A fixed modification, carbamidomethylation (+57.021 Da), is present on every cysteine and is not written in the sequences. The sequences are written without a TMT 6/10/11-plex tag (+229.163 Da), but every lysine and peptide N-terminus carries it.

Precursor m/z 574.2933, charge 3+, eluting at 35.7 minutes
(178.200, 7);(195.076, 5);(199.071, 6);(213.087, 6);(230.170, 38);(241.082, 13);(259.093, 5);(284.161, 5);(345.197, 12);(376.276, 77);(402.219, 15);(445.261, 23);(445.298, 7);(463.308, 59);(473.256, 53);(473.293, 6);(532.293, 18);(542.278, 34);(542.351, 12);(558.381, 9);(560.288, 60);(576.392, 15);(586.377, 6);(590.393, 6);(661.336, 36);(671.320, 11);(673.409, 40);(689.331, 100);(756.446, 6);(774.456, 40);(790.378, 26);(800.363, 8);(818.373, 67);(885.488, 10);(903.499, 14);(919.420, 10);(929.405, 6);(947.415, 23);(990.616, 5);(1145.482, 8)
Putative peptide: DGASEEETN(-17.03)LSK 0.75
Identified fragments:
199.071,internal-TN(-17.03)
230.170,tag ion
241.082,internal-EE-H2O
259.093,internal-EE
345.197,b1
376.276,y1
402.219,b2
445.261,a3
445.298,y2-H2O
463.308,y2
473.256,b3
532.293,a4
542.278,b4-H2O
558.381,y3-H2O
560.288,b4
576.392,y3
661.336,a5
671.320,b5-H2O
673.409,y4
689.331,b5
756.446,y5-H2O
774.456,y5
790.378,a6
800.363,b6-H2O
818.373,b6
885.488,y6-H2O
903.499,y6
919.420,a7
929.405,b7-H2O
947.415,b7
1145.482,b9

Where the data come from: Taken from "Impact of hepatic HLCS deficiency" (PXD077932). Sample: Mus musculus. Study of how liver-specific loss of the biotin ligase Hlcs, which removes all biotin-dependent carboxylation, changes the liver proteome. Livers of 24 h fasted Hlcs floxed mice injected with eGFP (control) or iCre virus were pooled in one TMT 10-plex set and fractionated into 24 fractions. Sample details: run type: fraction series; material: liver; genotype: Hlcs floxed; time: 24 h fasted; tmt mix: eGFP-injected control and iCre-injected Hlcs liver knockout; fraction: 7. Digestion protease: trypsin. The measurements used Orbitrap Fusion Lumos as the mass spectrometer and HCD for fragmentation.